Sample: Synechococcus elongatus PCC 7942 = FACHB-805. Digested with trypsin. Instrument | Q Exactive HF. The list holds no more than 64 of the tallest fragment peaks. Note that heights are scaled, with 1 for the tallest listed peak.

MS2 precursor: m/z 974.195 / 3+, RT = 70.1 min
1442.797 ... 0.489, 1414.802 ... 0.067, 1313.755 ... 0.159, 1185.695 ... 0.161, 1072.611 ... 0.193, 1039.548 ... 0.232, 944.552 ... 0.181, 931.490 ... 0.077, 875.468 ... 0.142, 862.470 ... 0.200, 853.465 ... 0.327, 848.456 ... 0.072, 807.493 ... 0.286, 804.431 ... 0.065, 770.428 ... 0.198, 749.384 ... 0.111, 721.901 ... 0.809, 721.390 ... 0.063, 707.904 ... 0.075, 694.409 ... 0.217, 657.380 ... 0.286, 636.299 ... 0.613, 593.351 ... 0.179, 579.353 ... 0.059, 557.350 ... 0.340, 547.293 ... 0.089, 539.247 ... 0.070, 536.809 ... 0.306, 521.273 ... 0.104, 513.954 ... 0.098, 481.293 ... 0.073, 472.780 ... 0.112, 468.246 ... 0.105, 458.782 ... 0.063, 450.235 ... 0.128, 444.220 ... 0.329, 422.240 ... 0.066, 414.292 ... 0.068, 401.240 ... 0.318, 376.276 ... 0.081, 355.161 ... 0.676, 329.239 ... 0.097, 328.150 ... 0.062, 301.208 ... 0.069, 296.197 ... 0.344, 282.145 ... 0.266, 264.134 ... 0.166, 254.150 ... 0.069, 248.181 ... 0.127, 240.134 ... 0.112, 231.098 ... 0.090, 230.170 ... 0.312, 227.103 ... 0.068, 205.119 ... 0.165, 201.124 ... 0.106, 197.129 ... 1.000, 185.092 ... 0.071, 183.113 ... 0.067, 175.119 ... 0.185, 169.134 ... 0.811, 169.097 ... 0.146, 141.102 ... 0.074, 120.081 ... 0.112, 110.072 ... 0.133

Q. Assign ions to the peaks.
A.
205.119 → y2 +VS
401.240 → y4 +PV
329.239 → b1 +[+229.1629]-V
557.350 → b3 +ID
694.409 → b4 +H
807.493 → b5 +L
944.552 → b6 +H
472.780 → b6 2+
1072.611 → b7 +Q
536.809 → b7 2+
1185.695 → b8 +I
593.351 → b8 2+
1313.755 → b9 +Q
657.380 → b9 2+
1442.797 → b10 +E
721.901 → b10 2+
770.428 → b11 2+ +P
862.470 → b13 2+ +PS
1039.548 → b17 2+
853.465 → b13-H2O 2+
1414.802 → a10
141.102 → internal-PA-CO
169.097 → internal-PA
169.134 → internal-PV-CO
183.113 → internal-VT-H2O
185.092 → internal-PS
197.129 → internal-PV
201.124 → internal-VT
227.103 → internal-EP
231.098 → internal-TE
240.134 → internal-PAA
264.134 → internal-PPS-H2O
282.145 → internal-PPS
296.197 → internal-PVV
328.150 → internal-TEP
355.161 → internal-QEP
450.235 → internal-PPSPA
468.246 → internal-IQEP
521.273 → internal-PPSPAA
539.247 → internal-PSPAAD
110.072 → immonium H
230.170 → cleaved tag

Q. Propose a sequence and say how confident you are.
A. [+229.1629]-VIDHLHQIQEPPSPAADLVTEPVVS
Assignment confidence: confident